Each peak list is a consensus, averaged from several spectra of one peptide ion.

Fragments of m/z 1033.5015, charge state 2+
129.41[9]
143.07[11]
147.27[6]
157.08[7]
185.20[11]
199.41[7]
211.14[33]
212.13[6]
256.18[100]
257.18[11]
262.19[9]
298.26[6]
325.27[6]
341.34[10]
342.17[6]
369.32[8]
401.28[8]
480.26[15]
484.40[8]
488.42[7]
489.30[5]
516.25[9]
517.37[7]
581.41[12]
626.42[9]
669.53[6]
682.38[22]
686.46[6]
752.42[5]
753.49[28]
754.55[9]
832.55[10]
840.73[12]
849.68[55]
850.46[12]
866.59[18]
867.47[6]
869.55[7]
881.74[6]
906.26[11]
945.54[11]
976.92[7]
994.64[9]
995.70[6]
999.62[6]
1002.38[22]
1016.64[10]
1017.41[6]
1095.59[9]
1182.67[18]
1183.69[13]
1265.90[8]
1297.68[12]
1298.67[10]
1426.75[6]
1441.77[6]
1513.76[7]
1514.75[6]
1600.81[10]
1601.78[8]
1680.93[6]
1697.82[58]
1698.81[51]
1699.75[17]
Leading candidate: AALLPSSEDSTQLATTSMDK (high, 99%)
PTMs: none | Intensity explained: 63% | Order taken from the database: Q12-L13, S17-M18
Labelled peaks:
129.41[9] (unknown)
143.07[11] (b2+)
147.27[6] (y1+)
157.08[7] (unknown)
185.20[11] (unknown)
199.41[7] (unknown)
211.14[33] (unknown)
212.13[6] (unknown)
256.18[100] (b3+)
257.18[11] (unknown)
262.19[9] (y2+)
298.26[6] (unknown)
325.27[6] (unknown)
341.34[10] (a4+)
342.17[6] (unknown)
369.32[8] (b4+)
401.28[8] (unknown)
480.26[15] (y4+)
484.40[8] (unknown)
488.42[7] (unknown)
489.30[5] (unknown)
516.25[9] (unknown)
517.37[7] (unknown)
581.41[12] (y5+)
626.42[9] (unknown)
669.53[6] (unknown)
682.38[22] (y6+)
686.46[6] (unknown)
752.42[5] (b8-NH3+)
753.49[28] (y7+)
754.55[9] (y7+ isotope)
832.55[10] (unknown)
840.73[12] (unknown)
849.68[55] (y16++)
850.46[12] (unknown)
866.59[18] (y8+ or b9-H2O+)
867.47[6] (unknown)
869.55[7] (unknown)
881.74[6] (unknown)
906.26[11] (y17++)
945.54[11] (unknown)
976.92[7] (unknown)
994.64[9] (y9+)
995.70[6] (y9+ isotope)
999.62[6] (unknown)
1002.38[22] (unknown)
1016.64[10] (unknown)
1017.41[6] (unknown)
1095.59[9] (y10+)
1182.67[18] (y11+)
1183.69[13] (y11+ isotope)
1265.90[8] (unknown)
1297.68[12] (y12+)
1298.67[10] (y12+ isotope)
1426.75[6] (y13+)
1441.77[6] (unknown)
1513.76[7] (y14+)
1514.75[6] (y14+ isotope)
1600.81[10] (y15+)
1601.78[8] (y15+ isotope)
1680.93[6] (y16-NH3+)
1697.82[58] (y16+)
1698.81[51] (y16+ isotope)
1699.75[17] (unknown)

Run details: Sample organism: Zea mays. Fragmented using HCD. Fragment tolerance: 0.5 m/z.